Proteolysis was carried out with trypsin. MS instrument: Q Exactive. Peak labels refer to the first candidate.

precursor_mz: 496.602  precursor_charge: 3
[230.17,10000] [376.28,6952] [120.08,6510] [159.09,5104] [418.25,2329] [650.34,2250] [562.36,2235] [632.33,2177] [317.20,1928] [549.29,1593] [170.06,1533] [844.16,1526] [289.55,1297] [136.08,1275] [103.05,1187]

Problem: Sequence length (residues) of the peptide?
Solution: Its length is 8 residues.

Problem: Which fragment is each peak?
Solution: y1+ +K(tmt) = 376.28, y2+ +W = 562.36, b1+ +(tmt)-S = 317.20, b2+ +T = 418.25, b3+ +M = 549.29, b4+ +T = 650.34, b4-H2O+ = 632.33, Imm-F = 120.08, Imm-W = 159.09, tag ion = 230.17

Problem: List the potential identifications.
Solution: {"(tmt)-STMTEFWK(tmt)": "99%"}